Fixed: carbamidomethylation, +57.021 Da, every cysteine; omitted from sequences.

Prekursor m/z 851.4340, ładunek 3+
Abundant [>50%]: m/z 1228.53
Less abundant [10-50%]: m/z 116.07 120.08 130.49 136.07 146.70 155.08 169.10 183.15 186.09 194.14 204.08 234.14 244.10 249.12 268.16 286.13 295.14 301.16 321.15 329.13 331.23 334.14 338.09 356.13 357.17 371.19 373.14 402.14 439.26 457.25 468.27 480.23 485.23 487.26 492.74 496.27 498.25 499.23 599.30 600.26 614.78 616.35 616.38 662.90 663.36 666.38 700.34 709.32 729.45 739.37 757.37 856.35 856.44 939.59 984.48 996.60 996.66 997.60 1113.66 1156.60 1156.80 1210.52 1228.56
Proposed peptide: VTFHNTGVQEDPACGPLLDAVAIK
Confidence: confident
Mods: only the fixed ones
Theoretical neutral mass: 2551.2741 Da
Precursor mass error: +2.4 ppm
Bonds covered: 13 of 23
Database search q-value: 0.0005
Identified fragments:
120.08 imm. F
757.37 b7+
996.60 y10+
997.60 y10+ M+1
614.78 b11++
856.44 b8+
939.59 y9+
1228.56 b11+
268.16 int GPL
329.13 int PAC
331.23 y3+
457.25 a4+
599.30 b5+
616.38 y6+
729.45 y7+
739.37 b7-H2O+
984.48 b9+
1156.60 y11+
1210.52 b11-H2O+
357.17 int VQE
439.26 int PLLD
485.23 b4+
492.74 b9++
700.34 b6+

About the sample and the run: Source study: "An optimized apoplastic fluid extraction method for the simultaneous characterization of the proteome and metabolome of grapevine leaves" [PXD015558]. Source species: Vitis vinifera. Sample details: material: leaf apoplastic fluid; extract: apoplastic proteins, methanol/ammonium acetate precipitated, in-gel trypsin digest. The protease used was trypsin. Analysis was carried out on TripleTOF 6600.